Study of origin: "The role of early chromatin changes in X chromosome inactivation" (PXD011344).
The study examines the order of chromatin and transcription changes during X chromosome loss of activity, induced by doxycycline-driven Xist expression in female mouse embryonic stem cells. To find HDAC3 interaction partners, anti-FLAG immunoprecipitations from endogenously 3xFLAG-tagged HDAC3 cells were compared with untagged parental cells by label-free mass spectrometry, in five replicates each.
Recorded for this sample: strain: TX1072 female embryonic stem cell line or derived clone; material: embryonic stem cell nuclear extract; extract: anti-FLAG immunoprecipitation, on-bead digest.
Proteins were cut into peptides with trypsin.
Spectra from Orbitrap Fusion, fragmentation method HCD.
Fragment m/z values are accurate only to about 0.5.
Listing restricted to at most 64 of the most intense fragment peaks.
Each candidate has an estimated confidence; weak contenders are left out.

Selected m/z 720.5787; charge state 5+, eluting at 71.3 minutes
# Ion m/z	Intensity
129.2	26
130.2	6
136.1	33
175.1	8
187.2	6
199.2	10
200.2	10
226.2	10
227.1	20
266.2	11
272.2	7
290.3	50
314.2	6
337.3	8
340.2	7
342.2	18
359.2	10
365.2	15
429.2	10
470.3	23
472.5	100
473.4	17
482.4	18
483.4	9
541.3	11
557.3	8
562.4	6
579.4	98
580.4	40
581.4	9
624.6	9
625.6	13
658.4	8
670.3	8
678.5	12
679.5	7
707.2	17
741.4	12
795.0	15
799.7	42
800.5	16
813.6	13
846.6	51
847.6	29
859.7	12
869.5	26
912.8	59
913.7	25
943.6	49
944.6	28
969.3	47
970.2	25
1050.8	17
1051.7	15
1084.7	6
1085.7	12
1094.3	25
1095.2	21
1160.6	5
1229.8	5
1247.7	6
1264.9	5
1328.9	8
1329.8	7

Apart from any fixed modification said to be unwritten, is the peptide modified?
The answer is no.

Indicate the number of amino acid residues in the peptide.
33 amino acid residues.

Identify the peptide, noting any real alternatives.
AKPQAEDEAPPRPPLPELYSPEDQPPAVPPLPR
Confidence: 99%
Not ruled out: -

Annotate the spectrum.
472.5 y9++; 579.4 y5; 912.8 b17++; 846.6 y8; 290.3 y5++; 943.6 y9; 969.3 b18++; 799.7 b15++; 580.4 y5 isotope; 136.1 Imm-Y; 847.6 y8 isotope; 944.6 y9 isotope; 869.5 b8; 1094.3 b20++; 482.4 y4; 707.2 y13++; 1050.8 b19++; 678.5 y6; 1328.9 b24++; 658.4 y12++; 175.1 y1; 272.2 y2; 562.4 y5-NH3; 1264.9 b23++

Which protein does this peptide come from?
Pleckstrin homology domain-containing family A member 7 (Plekha7, Q3UIL6), residues 908 to 940.

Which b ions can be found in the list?
b8, b15, b17, b18, b19, b20, b23 and b24.

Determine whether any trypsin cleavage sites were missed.
None present.